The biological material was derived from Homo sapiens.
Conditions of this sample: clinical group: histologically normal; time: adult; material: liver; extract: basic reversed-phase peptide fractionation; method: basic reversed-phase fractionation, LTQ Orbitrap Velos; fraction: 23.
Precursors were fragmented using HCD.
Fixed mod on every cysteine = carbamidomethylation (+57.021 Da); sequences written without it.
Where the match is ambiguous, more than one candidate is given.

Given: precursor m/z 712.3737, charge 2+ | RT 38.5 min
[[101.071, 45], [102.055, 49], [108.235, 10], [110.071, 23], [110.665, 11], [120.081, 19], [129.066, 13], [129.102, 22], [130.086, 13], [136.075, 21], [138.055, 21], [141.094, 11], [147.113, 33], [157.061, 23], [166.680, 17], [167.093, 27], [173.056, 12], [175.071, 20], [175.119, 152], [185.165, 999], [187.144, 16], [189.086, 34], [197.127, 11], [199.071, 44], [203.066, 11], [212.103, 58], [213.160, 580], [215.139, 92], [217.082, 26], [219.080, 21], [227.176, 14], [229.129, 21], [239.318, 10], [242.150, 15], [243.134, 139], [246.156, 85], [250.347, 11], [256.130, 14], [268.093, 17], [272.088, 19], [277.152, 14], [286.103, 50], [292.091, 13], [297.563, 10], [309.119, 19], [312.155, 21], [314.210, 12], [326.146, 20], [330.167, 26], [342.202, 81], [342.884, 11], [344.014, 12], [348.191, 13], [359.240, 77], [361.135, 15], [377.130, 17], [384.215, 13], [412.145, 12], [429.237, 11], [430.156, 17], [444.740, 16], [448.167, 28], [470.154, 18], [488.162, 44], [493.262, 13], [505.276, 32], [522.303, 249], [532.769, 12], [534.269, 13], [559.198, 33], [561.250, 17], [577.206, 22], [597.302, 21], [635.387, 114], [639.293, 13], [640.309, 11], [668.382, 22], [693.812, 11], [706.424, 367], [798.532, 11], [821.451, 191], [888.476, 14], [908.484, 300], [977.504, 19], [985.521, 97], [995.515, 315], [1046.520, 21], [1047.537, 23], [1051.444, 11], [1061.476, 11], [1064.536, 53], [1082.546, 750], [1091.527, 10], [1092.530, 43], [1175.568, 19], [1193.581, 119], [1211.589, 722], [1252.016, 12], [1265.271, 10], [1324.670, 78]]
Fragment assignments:
136.075  imm(Y)
157.061  internal SS-H2O
175.071  internal SS
175.119  y1+
185.165  a2+
189.086  internal Q(+0.98)S-CO
199.071  internal Q(+0.98)S-H2O
203.066  internal SD
213.160  b2+
215.139  internal LQ(+0.98)-CO
217.082  internal Q(+0.98)S
229.129  y2-NH3+
243.134  internal LQ(+0.98)
246.156  y2+
277.152  internal IY
312.155  internal LQ(+0.98)S-H2O
314.210  a3+
330.167  internal LQ(+0.98)S
342.202  b3+
348.191  internal AIY
359.240  y3+
361.135  internal SSDA
377.130  internal SSSD
429.237  b4+
505.276  y4-NH3+
522.303  y4+
532.769  y10-H2O++
635.387  y5+
706.424  y6+
821.451  y7+
908.484  y8+
977.504  y9-H2O+
995.515  y9+
1064.536  y10-H2O+
1082.546  y10+
1193.581  y11-H2O+
1211.589  y11+
1324.670  y12+
Matches: {"VLQ(+0.98)SSSDAIYLAR": "99%"}
Modified residues: deamidation on Q3; Elemental formula: C62H102N16O22; Mass error: -1.8 ppm; Intensity explained: 82%; Backbone bonds with an ion: 12 of 12